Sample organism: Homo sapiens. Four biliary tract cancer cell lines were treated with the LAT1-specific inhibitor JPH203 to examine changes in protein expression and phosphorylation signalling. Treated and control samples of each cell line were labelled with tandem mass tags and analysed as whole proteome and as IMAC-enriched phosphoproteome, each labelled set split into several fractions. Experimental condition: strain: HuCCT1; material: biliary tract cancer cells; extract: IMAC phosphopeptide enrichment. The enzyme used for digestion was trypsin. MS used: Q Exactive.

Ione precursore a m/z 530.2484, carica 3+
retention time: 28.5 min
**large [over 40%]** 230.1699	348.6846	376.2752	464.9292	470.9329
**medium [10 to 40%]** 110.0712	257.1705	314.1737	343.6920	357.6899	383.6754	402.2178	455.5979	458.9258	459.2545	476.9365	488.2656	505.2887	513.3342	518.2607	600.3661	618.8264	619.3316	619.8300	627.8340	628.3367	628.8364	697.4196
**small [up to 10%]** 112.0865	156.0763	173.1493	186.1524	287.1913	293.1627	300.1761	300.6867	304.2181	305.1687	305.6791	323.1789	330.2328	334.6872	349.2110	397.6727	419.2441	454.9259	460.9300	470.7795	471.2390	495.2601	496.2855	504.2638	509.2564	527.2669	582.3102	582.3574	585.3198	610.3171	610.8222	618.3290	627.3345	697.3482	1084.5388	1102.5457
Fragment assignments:
mz,ion
110.0712,immonium H
112.0865,immonium R-NH3
230.1699,whole tag
257.1705,y(2)^2
287.1913,b(1)
300.6867,y(3)^2
314.1737,b(4)-H3PO4^2
349.2110,y(4)^2
376.2752,y(1)
397.6727,b(5)-H3PO4^2
402.2178,b(2)
471.2390,b(3)-H3PO4
513.3342,y(2)
582.3574,y(3)-H2O
600.3661,y(3)
627.3345,b(4)-H3PO4
697.4196,y(4)
Proposed peptides:
- [+229.1629]-GDS[+79.9663]RS[+79.9663]PSHK[+229.1629] - 99%
Modified residues: a TMT 6/10/11-plex tag on the N-terminus, phosphorylation on S3, phosphorylation on S5 and a TMT 6/10/11-plex tag on K9; Calculated mass: 1587.7213 Da; Mass error: +1.3 ppm; Explained intensity: 34%; Bonds covered: 6 of 8; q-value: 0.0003; Observed mass: 1587.723 Da; Order taken from the database: S3-S5